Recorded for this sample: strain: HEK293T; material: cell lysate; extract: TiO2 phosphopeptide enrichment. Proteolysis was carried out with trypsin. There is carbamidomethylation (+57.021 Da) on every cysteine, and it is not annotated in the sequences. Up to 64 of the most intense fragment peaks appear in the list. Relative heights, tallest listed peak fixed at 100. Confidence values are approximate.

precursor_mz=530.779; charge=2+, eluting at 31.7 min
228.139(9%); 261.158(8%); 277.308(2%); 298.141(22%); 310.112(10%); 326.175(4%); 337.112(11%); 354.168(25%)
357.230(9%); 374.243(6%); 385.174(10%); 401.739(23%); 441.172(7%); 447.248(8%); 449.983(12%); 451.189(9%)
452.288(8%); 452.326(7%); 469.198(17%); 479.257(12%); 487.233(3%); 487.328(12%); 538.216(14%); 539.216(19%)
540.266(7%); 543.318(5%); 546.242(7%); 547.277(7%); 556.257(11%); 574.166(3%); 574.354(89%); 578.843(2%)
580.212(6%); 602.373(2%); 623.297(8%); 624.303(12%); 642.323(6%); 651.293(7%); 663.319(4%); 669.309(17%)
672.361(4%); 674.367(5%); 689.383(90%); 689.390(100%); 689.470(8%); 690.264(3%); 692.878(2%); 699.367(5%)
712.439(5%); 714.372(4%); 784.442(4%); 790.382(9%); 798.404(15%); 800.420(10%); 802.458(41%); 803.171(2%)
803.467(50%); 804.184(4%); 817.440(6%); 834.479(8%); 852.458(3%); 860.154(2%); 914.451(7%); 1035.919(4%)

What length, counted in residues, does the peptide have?
Number of residues: 9.

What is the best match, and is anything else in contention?
EEIDSILNK
Assignment confidence: 99%
Also possible: none

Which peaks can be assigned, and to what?
689.383 (y6); 574.354 (y5); 802.458 (y7); 354.168 (b3-H2O); 401.739 (y7++); 469.198 (b4-H2O); 669.309 (b6-H2O); 487.328 (y4); 261.158 (y2); 914.451 (b8); 374.243 (y3); 672.361 (y6-NH3); 784.442 (y7-H2O)